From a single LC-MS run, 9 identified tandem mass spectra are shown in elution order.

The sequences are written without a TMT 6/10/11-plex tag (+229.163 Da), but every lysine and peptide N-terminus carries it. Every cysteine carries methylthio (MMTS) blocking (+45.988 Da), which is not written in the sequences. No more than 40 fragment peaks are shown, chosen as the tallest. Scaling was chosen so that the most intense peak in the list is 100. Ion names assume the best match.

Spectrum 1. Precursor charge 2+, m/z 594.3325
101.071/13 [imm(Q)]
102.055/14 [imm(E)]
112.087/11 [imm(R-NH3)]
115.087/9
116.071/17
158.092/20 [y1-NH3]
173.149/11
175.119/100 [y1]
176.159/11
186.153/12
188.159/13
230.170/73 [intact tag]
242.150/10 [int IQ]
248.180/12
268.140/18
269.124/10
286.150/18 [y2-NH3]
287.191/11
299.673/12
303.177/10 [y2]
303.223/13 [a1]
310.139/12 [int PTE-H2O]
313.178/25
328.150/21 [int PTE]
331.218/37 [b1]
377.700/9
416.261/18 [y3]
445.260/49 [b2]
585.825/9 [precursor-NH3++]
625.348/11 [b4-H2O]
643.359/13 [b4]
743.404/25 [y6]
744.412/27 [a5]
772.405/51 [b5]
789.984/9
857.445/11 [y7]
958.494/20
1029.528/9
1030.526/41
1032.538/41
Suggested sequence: TNPTEIQR, probability 99%
Calculated mass: 1186.6509 Da
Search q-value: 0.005
Observed mass: 1186.650 Da

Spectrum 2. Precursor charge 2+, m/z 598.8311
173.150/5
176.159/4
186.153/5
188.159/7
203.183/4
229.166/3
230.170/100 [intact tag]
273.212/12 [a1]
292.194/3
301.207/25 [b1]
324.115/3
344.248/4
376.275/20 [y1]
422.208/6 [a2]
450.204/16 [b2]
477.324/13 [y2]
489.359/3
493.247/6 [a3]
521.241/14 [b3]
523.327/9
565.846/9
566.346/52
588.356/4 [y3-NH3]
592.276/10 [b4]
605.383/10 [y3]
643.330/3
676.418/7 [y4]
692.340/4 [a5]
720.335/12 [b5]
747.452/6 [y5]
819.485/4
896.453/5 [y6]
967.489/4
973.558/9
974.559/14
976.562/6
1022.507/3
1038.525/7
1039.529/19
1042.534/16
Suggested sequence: ACAAQTK, probability 99%
Calculated mass: 1195.6459 Da
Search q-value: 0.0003
Protein: 26S proteasome regulatory subunit 6A (PSMC3, G1TLQ8)
Residues: 239-245
Observed mass: 1195.648 Da

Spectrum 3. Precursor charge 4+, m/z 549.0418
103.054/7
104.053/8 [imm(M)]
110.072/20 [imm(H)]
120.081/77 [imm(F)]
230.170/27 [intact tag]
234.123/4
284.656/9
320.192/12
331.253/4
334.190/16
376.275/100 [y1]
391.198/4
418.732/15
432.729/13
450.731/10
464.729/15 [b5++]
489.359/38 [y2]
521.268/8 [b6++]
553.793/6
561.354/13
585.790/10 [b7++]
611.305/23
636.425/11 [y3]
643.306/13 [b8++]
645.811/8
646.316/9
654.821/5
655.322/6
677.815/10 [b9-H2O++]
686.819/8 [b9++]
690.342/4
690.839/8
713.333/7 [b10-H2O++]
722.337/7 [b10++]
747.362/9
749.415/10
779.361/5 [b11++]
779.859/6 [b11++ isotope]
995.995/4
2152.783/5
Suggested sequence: REEM[+15.9949]HLEDSANFIK, probability 99%
Calculated mass: 2192.1301 Da
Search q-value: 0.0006
Observed mass: 2192.138 Da

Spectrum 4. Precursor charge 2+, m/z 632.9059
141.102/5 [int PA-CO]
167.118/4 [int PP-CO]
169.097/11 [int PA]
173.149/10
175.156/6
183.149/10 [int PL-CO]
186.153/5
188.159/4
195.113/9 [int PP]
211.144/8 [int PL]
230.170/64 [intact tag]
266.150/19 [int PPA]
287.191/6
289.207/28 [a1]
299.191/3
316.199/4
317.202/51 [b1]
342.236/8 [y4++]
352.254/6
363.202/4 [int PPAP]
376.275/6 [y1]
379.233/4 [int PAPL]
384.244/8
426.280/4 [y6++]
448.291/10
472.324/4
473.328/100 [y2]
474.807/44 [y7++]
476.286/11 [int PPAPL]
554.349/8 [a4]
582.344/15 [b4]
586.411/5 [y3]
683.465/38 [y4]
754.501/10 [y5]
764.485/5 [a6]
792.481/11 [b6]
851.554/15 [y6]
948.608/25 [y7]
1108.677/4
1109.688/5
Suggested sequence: SPPAPLPK, probability 99%
Calculated mass: 1263.7957 Da
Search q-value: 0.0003
Protein: Microtubule-associated protein (MAP4, A0A5F9CXY5)
Residues: 2050-2057
Observed mass: 1263.797 Da

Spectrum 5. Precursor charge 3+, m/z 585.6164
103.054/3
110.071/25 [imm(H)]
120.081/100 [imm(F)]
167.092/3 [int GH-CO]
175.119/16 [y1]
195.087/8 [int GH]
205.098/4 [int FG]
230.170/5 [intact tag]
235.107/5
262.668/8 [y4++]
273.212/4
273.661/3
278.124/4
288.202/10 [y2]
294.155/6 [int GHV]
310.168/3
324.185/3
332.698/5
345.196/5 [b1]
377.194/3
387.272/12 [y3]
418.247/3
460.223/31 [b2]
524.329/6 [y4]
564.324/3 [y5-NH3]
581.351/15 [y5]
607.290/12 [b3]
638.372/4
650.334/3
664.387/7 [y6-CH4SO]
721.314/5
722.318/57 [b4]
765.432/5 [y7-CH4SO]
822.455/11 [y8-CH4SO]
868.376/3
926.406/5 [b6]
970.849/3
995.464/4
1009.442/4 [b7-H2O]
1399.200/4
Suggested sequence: DDFDFGTM[+15.9949]GHVIR, probability 99%
Calculated mass: 1753.8297 Da
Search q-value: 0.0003
Protein: NAD(P) transhydrogenase, mitochondrial (NNT, A0A5F9CG18)
Residues: 412-424
Observed mass: 1753.827 Da

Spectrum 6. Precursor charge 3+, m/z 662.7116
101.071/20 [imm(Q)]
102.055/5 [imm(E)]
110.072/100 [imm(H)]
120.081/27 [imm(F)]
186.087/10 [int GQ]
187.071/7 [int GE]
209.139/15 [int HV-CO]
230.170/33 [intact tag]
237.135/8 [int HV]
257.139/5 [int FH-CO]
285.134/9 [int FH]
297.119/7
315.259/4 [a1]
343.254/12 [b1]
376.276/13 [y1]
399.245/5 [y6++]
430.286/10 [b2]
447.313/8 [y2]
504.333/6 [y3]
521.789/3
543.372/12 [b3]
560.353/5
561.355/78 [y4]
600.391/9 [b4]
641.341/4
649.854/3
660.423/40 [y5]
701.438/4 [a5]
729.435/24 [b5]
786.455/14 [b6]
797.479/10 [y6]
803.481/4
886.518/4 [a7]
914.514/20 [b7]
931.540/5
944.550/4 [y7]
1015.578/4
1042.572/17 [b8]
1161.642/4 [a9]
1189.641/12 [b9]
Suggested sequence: LSIGEGQQFHVGGAK, probability 99%
Calculated mass: 1985.1100 Da
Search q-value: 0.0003
Protein: Fibrinogen gamma chain (FGG, A0A5F9CEA5)
Residues: 399-413
Observed mass: 1985.113 Da

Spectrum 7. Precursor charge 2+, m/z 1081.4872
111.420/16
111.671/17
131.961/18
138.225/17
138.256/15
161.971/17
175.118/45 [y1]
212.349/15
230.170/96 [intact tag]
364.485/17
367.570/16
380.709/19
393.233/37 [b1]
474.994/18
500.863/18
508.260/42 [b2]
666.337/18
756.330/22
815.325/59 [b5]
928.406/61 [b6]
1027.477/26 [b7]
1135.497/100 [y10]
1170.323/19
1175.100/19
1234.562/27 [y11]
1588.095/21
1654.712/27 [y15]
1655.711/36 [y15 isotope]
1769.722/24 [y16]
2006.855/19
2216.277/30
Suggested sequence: YDGCTIVPGEQGAEYER, probability 90%
Calculated mass: 2160.9659 Da
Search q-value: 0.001
Observed mass: 2160.960 Da

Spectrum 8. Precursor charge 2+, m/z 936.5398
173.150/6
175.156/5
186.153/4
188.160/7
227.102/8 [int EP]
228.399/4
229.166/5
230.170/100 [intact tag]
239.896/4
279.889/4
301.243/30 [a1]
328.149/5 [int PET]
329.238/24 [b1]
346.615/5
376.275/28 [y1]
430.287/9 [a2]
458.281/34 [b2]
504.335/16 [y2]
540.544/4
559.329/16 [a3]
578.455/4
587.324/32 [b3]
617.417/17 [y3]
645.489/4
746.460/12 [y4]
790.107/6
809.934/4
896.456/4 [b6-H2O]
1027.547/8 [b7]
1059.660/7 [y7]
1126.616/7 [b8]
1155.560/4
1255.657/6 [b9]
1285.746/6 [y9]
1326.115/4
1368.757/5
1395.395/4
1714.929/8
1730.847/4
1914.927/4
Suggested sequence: VEEPETLVELQK, probability 99%
Calculated mass: 1871.0657 Da
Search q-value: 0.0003
Observed mass: 1871.065 Da

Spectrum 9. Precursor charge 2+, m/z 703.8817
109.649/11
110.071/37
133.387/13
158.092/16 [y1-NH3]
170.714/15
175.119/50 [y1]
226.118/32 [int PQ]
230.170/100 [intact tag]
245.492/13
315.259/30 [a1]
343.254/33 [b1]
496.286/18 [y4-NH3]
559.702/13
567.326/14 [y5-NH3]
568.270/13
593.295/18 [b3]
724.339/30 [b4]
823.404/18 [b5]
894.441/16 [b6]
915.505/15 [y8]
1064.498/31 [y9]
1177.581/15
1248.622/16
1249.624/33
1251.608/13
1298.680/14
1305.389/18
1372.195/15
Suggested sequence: LCTMVAPQLR, probability 99%
Calculated mass: 1405.7447 Da
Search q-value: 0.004
Protein: Coiled-coil domain containing 13 (HHATL, A0A5F9CHT8)
Residues: 749-758
Observed mass: 1405.749 Da

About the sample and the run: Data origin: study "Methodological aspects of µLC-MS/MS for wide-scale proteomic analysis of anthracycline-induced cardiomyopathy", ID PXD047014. This one is from Oryctolagus cuniculus. Sample details: strain: New Zealand White; material: left ventricular myocardium; tmt channels: daunorubicin-treated and saline control, 3 animals each. Digestion: trypsin. These are HCD spectra acquired on Q Exactive.